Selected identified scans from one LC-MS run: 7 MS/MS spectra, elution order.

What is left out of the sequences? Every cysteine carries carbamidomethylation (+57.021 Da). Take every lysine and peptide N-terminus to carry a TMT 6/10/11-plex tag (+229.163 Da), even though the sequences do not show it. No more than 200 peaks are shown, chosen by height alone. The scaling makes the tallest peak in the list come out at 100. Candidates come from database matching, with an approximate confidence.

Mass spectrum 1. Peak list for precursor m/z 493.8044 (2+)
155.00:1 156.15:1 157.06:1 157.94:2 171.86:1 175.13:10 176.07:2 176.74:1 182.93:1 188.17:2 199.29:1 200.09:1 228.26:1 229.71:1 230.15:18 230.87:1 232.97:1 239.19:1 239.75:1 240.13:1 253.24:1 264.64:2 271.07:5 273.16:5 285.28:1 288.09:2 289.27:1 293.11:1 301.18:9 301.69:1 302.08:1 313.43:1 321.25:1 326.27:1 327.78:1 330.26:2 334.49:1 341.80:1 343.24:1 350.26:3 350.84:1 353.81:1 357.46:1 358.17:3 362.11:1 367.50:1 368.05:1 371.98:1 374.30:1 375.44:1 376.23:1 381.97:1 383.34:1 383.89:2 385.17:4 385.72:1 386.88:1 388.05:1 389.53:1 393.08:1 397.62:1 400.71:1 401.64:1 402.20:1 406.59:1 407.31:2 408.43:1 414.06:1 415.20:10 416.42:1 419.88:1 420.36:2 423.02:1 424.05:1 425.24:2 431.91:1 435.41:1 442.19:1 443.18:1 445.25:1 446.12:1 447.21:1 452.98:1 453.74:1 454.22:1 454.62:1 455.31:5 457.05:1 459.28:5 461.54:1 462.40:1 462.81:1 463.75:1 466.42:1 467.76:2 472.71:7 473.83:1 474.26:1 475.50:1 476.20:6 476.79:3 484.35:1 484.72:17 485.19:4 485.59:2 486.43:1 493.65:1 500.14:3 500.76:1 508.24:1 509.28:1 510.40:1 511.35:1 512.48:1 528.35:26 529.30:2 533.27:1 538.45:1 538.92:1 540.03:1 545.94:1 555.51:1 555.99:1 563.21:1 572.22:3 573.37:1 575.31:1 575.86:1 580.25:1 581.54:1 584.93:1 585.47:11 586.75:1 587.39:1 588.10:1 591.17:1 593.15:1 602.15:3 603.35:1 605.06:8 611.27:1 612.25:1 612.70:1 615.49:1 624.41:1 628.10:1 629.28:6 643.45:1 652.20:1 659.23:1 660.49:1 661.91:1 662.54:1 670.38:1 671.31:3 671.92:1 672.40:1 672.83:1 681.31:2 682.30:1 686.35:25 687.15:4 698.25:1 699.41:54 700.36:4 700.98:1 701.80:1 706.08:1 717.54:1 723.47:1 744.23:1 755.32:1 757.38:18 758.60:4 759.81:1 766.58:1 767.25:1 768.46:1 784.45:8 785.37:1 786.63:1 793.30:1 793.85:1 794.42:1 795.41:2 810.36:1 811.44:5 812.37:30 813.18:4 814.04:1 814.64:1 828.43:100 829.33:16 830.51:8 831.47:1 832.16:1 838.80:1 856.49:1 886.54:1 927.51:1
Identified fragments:
- 175.13: y1+
- 288.09: y2+
- 459.28: y4+
- 230.15: y4++
- 629.28: y6+
- 686.35: y7+
- 301.18: b1+
- 358.17: b2+
- 415.20: b3+
- 528.35: b4+
- 585.47: b5+
- 699.41: b6+
- 812.37: b7+
- 385.17: y3-NH3+
- 795.41: b7-NH3+
- 273.16: a1+
- 784.45: a7+
- 484.72: p-H2O++
- 529.30: b4+ isotope
- 687.15: y7+ isotope
- 700.36: b6+ isotope
- 813.18: b7+ isotope
Candidate: AGGIGNIR
Assignment confidence: 99%
Other candidates: none close
Chemical formula: C39[13C]4H76N13[15N]O12; Backbone bonds with an ion: 7 of 7; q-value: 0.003; Measured neutral mass: 985.594 Da; Termini: one end was not made by the enzyme

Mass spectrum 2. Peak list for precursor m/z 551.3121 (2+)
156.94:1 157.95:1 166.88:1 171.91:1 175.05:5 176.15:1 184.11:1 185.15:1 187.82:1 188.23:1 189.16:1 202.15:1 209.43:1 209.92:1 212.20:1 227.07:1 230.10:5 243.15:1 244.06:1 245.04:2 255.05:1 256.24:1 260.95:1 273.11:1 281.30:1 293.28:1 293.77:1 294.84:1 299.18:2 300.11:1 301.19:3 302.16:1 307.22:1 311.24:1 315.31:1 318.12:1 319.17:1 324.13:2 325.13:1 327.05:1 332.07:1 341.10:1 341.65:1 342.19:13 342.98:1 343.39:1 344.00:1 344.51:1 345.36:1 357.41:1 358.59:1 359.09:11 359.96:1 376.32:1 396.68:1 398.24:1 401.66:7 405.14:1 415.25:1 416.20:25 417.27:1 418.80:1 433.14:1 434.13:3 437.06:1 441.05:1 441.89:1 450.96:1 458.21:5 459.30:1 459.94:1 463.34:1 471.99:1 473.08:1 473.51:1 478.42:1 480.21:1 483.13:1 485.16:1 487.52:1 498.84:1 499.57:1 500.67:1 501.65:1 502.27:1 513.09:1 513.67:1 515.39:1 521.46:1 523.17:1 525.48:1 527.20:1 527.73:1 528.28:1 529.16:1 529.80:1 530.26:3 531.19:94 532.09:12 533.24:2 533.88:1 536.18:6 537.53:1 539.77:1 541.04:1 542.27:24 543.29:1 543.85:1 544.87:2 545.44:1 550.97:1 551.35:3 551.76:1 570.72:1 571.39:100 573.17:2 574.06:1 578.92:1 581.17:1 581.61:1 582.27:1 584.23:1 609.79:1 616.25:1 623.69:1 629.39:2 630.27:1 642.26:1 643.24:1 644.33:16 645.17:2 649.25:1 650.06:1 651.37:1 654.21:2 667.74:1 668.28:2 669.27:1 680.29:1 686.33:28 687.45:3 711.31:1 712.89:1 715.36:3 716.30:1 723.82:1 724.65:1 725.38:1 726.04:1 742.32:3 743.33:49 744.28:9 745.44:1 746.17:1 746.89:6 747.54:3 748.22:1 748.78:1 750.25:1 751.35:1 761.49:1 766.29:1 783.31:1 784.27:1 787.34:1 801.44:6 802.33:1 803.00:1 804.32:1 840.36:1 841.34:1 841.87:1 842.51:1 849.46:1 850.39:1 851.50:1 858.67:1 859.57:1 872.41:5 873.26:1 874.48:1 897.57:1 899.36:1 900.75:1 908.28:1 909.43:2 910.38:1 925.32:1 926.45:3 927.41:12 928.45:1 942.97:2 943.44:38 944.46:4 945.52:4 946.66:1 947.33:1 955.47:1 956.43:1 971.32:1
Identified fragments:
- 175.05: y1+
- 359.09: y3+
- 458.21: y4+
- 571.39: y5+
- 686.33: y6+
- 801.44: y7+
- 301.19: b1+
- 416.20: b2+
- 531.19: b3+
- 644.33: b4+
- 743.33: b5+
- 927.41: b7+
- 342.19: y3-NH3+
- 909.43: b7-H2O+
- 715.36: a5+
- 542.27: p-H2O++
- 359.96: y3+ isotope
- 417.27: b2+ isotope
- 459.30: y4+ isotope
- 532.09: b3+ isotope
- 645.17: b4+ isotope
- 687.45: y6+ isotope
- 744.28: b5+ isotope
- 802.33: y7+ isotope
- 910.38: b7-H2O+ isotope
- 928.45: b7+ isotope
Candidate: ADDIVPSR
Assignment confidence: 99%
Other candidates: none close
Chemical formula: C44[13C]4H81N12[15N]O16; Backbone bonds with an ion: 6 of 7; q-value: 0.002; Measured neutral mass: 1100.610 Da; Termini: one end was not made by the enzyme

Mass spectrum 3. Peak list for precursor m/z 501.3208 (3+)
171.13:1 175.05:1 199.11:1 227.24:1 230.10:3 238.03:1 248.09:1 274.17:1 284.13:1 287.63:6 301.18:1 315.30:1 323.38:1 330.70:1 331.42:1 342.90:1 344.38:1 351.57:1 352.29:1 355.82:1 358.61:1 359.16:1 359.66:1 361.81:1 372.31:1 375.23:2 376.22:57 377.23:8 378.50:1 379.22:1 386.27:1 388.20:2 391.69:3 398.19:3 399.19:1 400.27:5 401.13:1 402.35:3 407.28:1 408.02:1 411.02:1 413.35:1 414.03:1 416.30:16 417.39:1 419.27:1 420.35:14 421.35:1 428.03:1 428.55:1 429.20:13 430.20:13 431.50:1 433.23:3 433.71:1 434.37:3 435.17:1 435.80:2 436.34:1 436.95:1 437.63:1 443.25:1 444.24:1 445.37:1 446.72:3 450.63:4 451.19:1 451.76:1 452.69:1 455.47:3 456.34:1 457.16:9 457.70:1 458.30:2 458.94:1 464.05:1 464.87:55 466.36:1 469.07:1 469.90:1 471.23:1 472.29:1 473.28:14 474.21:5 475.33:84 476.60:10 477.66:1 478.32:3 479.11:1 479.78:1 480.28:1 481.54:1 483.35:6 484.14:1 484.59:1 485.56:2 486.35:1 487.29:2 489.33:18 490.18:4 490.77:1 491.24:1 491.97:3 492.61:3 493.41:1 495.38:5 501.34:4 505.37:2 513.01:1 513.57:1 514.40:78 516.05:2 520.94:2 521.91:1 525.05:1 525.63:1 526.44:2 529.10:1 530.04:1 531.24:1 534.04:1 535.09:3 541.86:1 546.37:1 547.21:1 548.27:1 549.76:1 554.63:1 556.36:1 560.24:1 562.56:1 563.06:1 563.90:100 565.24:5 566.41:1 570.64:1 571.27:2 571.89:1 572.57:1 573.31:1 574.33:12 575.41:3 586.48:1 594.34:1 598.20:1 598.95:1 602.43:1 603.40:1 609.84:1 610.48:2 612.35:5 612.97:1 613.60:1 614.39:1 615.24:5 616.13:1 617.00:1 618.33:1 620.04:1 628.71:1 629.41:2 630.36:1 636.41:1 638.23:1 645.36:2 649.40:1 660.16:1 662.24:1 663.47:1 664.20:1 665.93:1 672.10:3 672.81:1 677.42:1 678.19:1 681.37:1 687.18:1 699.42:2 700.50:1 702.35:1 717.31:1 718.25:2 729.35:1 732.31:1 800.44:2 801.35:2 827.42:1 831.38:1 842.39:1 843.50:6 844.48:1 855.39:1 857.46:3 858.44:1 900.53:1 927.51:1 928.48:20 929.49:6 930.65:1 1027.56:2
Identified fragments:
- 376.22: y1+
- 475.33: y2+
- 574.33: y3+
- 287.63: y3++
- 402.35: y6++
- 398.19: b2+
- 612.35: b4+
- 699.42: b5+
- 857.46: b7+
- 429.20: b7++
- 928.48: b8+
- 464.87: b8++
- 514.40: b9++
- 563.90: b10++
- 391.69: b6-H2O++
- 420.35: b7-H2O++
- 505.37: b9-H2O++
- 377.23: y1+ isotope
- 399.19: b2+ isotope
- 575.41: y3+ isotope
- 700.50: b5+ isotope
- 858.44: b7+ isotope
- 929.49: b8+ isotope
Candidate: PATLSTGAVVK
Assignment confidence: 99%
Other candidates: none close
Chemical formula: C62[13C]8H122N14[15N]2O19; Backbone bonds with an ion: 7 of 10; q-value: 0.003; Measured neutral mass: 1500.941 Da

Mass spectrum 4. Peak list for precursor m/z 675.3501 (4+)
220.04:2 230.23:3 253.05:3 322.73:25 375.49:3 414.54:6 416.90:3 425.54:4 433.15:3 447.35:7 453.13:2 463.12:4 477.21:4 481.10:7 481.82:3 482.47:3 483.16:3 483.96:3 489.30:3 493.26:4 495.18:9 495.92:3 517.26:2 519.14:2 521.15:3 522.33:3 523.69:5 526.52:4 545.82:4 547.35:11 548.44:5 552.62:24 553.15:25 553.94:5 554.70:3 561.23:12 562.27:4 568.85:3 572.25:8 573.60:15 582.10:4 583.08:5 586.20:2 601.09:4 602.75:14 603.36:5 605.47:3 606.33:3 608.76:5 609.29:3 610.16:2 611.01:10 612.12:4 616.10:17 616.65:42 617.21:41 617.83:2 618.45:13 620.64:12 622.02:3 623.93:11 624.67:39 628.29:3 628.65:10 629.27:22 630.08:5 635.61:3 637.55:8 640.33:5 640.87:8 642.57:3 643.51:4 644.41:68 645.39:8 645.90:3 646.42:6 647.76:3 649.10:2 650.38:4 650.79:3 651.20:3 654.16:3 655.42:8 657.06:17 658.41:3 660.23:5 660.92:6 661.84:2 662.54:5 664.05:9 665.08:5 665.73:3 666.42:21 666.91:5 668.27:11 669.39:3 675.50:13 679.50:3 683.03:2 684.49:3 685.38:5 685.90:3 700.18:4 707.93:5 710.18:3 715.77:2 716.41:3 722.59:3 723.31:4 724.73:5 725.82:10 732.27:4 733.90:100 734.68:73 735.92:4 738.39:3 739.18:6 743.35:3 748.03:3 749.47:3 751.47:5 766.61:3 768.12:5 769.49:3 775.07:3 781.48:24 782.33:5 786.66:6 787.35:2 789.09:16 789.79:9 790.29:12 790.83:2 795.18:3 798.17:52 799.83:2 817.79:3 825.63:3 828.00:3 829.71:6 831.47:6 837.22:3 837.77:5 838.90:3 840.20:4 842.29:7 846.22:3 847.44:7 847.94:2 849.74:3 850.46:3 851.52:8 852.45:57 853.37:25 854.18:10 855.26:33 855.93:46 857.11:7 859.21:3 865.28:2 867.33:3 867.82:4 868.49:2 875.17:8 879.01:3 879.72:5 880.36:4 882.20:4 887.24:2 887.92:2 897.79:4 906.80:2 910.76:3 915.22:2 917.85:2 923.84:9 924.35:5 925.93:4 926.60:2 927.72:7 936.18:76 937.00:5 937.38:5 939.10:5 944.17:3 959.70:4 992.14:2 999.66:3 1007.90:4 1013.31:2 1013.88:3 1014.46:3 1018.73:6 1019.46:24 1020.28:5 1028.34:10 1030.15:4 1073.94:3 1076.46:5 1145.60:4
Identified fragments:
- 547.35: y3+
- 644.41: y4+
- 322.73: y4++
- 629.27: y9++
- 733.90: y11++
- 798.17: y12++
- 855.26: y13++
- 923.84: y14++
- 668.27: b3+
- 781.48: b4+
- 852.45: b5+
- 553.15: b7++
- 617.21: b8++
- 936.18: b13++
- 1028.34: b15++
- 789.09: y12-H2O++
- 548.44: y3+ isotope
- 645.39: y4+ isotope
- 669.39: b3+ isotope
- 782.33: b4+ isotope
- 853.37: b5+ isotope
Candidate: QYFIAHDQPIYENPSPGNK with a sodium ion in place of a proton (+21.982 Da) (unlocalised)
Assignment confidence: 90%
Other candidates: none close
Measured neutral mass: 2697.371 Da

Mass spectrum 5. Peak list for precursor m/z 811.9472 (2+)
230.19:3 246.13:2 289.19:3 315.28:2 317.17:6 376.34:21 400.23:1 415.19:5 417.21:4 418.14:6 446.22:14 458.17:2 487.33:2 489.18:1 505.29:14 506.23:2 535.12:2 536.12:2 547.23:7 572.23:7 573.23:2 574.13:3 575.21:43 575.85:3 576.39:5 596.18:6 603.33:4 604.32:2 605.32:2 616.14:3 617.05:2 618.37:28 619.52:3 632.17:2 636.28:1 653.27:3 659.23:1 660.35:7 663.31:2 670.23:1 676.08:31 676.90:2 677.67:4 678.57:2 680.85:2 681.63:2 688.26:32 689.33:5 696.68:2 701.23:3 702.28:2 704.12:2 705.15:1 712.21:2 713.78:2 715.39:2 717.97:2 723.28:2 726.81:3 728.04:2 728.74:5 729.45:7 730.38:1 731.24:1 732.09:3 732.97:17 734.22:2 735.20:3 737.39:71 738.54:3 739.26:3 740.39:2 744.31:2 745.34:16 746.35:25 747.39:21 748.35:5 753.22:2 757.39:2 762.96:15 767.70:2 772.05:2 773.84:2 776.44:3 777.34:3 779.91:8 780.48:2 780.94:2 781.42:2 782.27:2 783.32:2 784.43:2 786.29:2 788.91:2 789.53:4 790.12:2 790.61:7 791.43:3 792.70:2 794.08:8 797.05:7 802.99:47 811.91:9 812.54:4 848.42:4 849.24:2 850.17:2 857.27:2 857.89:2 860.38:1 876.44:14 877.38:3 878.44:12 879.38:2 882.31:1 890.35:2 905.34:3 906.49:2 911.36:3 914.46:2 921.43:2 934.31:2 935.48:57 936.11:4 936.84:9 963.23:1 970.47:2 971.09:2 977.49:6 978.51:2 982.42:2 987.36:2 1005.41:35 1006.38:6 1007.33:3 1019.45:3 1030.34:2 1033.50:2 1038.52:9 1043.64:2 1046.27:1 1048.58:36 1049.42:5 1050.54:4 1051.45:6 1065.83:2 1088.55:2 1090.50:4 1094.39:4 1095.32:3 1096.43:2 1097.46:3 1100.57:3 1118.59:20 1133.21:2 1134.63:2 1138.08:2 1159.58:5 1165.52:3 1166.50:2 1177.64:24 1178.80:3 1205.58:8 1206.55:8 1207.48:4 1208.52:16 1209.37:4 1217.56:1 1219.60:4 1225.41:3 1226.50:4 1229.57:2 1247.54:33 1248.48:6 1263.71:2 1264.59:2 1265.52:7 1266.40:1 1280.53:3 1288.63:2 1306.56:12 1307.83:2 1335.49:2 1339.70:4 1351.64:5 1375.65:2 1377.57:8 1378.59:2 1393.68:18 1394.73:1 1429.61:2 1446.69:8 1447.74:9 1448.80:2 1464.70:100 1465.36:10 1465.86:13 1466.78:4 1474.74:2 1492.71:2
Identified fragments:
- 376.34: y1+
- 505.29: y2+
- 618.37: y3+
- 747.39: y4+
- 878.44: y5+
- 935.48: y6+
- 1048.58: y7+
- 1177.64: y8+
- 1306.56: y9+
- 317.17: b1+
- 446.22: b2+
- 575.21: b3+
- 688.26: b4+
- 745.34: b5+
- 876.44: b6+
- 1005.41: b7+
- 1118.59: b8+
- 1247.54: b9+
- 729.45: y4-H2O+
- 1159.58: y8-H2O+
- 1288.63: y9-H2O+
- 987.36: b7-H2O+
- 1100.57: b8-H2O+
- 1229.57: b9-H2O+
- 289.19: a1+
- 418.14: a2+
- 547.23: a3+
- 660.35: a4+
- 848.42: a6+
- 977.49: a7+
- 1219.60: a9+
- 802.99: p-H2O++
- 506.23: y2+ isotope
- 619.52: y3+ isotope
- 689.33: b4+ isotope
- 748.35: y4+ isotope
- 877.38: b6+ isotope
- 879.38: y5+ isotope
- 1006.38: b7+ isotope
- 1049.42: y7+ isotope
- 1178.80: y8+ isotope
- 1248.48: b9+ isotope
Candidate: SEEIGMELEK
Assignment confidence: 99%
Other candidates: none close
Chemical formula: C64[13C]8H121N13[15N]2O24S; Backbone bonds with an ion: 9 of 9; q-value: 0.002; Measured neutral mass: 1621.880 Da; Termini: one end was not made by the enzyme

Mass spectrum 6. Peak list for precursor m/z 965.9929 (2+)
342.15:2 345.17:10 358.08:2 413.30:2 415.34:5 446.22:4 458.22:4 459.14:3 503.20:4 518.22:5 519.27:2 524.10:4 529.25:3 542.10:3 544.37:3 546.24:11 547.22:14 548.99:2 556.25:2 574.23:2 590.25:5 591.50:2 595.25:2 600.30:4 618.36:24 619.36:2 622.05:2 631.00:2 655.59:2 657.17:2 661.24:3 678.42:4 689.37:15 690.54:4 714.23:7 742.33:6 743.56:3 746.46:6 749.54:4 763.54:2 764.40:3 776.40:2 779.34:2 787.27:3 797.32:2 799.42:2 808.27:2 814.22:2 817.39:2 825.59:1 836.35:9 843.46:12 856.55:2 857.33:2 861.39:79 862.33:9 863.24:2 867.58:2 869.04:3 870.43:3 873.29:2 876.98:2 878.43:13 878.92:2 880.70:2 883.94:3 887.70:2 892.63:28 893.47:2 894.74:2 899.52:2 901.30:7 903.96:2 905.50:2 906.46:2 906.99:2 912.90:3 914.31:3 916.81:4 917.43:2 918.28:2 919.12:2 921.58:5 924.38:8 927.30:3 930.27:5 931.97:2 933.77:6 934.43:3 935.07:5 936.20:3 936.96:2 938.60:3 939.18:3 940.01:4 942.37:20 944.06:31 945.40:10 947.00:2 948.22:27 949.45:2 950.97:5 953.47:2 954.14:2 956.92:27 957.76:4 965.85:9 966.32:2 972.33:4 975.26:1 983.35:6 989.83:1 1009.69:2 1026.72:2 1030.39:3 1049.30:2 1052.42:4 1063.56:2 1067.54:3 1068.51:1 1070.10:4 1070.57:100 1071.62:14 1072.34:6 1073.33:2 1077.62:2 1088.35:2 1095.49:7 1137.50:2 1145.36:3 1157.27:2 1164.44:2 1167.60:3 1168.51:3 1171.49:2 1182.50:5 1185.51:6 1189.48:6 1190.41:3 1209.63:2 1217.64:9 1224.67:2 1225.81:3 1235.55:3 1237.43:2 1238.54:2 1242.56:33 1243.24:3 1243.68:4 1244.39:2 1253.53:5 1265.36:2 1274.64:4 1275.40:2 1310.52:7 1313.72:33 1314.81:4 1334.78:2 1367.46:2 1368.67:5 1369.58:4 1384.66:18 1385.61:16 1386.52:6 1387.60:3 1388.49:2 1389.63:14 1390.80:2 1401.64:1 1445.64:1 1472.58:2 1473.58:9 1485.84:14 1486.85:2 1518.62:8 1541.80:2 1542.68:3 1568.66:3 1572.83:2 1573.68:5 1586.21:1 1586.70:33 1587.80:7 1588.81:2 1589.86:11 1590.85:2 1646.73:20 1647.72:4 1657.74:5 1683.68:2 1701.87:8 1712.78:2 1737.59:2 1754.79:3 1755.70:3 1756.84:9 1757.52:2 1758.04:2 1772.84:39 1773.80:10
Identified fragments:
- 458.22: y4+
- 678.42: y6+
- 749.54: y7+
- 836.35: y8+
- 1070.57: y10+
- 1185.51: y11+
- 1242.56: y12+
- 1313.72: y13+
- 1384.66: y14+
- 1485.84: y15+
- 446.22: b2+
- 547.22: b3+
- 618.36: b4+
- 689.37: b5+
- 746.46: b6+
- 861.39: b7+
- 1095.49: b9+
- 1182.50: b10+
- 1253.53: b11+
- 1310.52: b12+
- 1473.58: b13+
- 1657.74: b15+
- 1756.84: b16+
- 1167.60: y11-H2O+
- 529.25: b3-H2O+
- 600.30: b4-H2O+
- 843.46: b7-H2O+
- 1164.44: b10-H2O+
- 1235.55: b11-H2O+
- 590.25: a4+
- 345.17: y3+ or b1+
- 1586.70: y16+ or b14+
- 956.92: p-H2O++
- 619.36: b4+ isotope
- 690.54: b5+ isotope
- 862.33: b7+ isotope
- 1071.62: y10+ isotope
- 1314.81: y13+ isotope
- 1385.61: y14+ isotope
- 1486.85: y15+ isotope
Candidate: DTTAAGDSFSAGYLAVR
Assignment confidence: 99%
Other candidates: none close
Chemical formula: C81[13C]4H132N21[15N]O29; Backbone bonds with an ion: 13 of 16; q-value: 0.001; Measured neutral mass: 1929.971 Da; Termini: one end was not made by the enzyme

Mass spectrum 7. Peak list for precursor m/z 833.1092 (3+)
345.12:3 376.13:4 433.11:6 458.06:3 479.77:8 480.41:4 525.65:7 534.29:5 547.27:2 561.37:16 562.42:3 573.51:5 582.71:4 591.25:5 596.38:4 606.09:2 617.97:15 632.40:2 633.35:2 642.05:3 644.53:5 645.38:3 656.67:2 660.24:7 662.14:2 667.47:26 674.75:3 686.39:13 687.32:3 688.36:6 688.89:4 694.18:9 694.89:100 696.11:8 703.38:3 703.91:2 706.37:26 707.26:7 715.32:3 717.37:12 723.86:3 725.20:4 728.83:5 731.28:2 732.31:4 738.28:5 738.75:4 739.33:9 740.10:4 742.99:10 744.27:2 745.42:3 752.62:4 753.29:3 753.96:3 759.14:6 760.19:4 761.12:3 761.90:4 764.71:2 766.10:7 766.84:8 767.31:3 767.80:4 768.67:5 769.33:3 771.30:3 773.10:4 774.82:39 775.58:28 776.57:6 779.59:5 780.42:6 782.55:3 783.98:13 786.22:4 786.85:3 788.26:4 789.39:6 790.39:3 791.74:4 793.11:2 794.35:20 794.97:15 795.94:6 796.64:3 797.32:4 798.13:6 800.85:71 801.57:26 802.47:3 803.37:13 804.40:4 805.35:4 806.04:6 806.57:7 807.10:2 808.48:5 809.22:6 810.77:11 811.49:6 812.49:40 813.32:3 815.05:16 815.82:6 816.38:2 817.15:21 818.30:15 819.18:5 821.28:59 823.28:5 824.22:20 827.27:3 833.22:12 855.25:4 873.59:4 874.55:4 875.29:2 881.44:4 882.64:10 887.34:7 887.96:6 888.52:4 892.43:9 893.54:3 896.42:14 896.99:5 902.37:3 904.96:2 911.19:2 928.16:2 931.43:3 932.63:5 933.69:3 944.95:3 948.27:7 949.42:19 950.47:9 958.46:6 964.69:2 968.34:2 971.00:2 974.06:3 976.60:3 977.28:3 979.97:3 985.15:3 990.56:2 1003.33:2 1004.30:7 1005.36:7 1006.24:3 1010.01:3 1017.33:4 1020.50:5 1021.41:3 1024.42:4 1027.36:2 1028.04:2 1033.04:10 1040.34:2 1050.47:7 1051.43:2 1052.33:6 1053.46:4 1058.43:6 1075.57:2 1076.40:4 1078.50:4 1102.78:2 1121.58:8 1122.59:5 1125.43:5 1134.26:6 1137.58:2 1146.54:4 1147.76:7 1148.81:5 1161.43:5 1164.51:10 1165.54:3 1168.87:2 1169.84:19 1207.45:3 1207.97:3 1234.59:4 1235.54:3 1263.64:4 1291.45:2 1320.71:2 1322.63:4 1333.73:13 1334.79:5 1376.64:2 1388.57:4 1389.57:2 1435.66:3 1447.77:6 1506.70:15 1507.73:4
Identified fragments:
- 534.29: y3+
- 706.37: y5+
- 892.43: y6+
- 949.42: y7+
- 1164.51: y9+
- 1263.64: y10+
- 958.46: b8+
- 1121.58: b9+
- 561.37: b9++
- 1234.59: b10+
- 617.97: b10++
- 1333.73: b11+
- 667.47: b11++
- 1447.77: b12+
- 774.82: b13++
- 803.37: b14++
- 1033.04: b18++
- 794.35: b14-H2O++
- 896.42: b15++ or y15-H2O++
- 707.26: y5+ isotope
- 893.54: y6+ isotope
- 950.47: y7+ isotope
- 1122.59: b9+ isotope
- 1165.54: y9+ isotope
- 1235.54: b10+ isotope
- 1334.79: b11+ isotope
Candidate: MQAAGAQAYLVNTGWN[Deamidated]GTGK
Assignment confidence: 90%
Other candidates: none close
Chemical formula: C104[13C]8H175N27[15N]2O33S; Backbone bonds with an ion: 10 of 19; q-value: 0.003; Measured neutral mass: 2496.306 Da

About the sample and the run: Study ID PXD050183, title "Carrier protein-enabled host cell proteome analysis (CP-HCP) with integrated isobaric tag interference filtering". This sample is of Escherichia coli origin. Recorded for this sample: strain: DH5-alpha; material: cell lysate digest; medium: LB broth. Protein cleavage by trypsin. Mass spectrometer Orbitrap Fusion, fragmentation CID. MS2 resolution: low (0.5 m/z tolerance).